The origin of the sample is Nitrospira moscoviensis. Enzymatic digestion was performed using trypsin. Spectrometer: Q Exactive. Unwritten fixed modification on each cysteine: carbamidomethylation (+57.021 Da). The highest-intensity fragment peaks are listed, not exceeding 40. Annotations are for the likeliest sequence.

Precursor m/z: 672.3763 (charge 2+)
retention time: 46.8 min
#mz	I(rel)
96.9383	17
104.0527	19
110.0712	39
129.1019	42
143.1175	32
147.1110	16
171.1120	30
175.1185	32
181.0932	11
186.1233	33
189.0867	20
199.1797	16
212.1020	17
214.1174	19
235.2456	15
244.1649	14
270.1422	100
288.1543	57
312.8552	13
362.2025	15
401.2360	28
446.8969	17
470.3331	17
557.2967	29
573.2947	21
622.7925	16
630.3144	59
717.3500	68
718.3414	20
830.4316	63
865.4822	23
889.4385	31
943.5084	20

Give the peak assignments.
147.1110 y1, 362.2025 y4, 573.2947 y6, 630.3144 y7, 717.3500 y8, 830.4316 y9, 943.5084 y10, 189.0867 b2, 288.1543 b3, 401.2360 b4, 129.1019 y1-H2O, 186.1233 y2-H2O, 270.1422 b3-H2O, 212.1020 internal-PN

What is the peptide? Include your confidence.
1) TSVLIISGPNTGGK - 99%

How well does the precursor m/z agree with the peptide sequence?
Against the calculated m/z of 672.3801, the error is -5.6 ppm.

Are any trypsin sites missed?
Missed sites: 0.

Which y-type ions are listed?
y1, y4, y6, y7, y8, y9 and y10.

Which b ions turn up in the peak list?
b2, b3 and b4.